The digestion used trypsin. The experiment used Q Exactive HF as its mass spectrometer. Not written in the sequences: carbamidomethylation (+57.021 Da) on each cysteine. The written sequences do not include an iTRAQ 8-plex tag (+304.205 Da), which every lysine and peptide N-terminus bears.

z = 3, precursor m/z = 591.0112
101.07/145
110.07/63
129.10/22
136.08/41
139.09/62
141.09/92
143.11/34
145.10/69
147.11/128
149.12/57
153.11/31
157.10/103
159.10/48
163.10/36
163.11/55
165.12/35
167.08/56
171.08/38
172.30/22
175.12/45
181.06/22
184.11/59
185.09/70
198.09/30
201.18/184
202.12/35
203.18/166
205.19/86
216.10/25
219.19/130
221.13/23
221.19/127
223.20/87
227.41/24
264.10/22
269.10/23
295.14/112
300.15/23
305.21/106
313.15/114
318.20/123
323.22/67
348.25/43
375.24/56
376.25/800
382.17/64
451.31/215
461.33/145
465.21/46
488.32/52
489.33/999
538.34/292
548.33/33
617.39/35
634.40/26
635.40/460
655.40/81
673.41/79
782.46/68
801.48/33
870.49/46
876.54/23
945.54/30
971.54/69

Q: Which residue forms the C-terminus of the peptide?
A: K (lysine).

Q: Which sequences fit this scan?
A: AIPSQSTFPSK - confident, 99%

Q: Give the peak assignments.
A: 489.33: b(2)+ | 376.25: b(1)+ | 635.40: y(3)+ | 538.34: y(2)+ | 451.31: y(1)+ | 461.33: a(2)+ | 101.07: immonium Q | 318.20: y(3)++ | 313.15: internal-PSQ | 305.21: intact tag | 157.10: internal-PS-CO | 655.40: b(4)-H2O+ | 673.41: b(4)+ | 185.09: internal-PS | 971.54: b(7)-H2O+ | 782.46: y(4)+ | 167.08: internal-PS-H2O | 870.49: b(6)-H2O+ | 348.25: a(1)+ | 617.39: y(3)-H2O+ | 801.48: b(5)+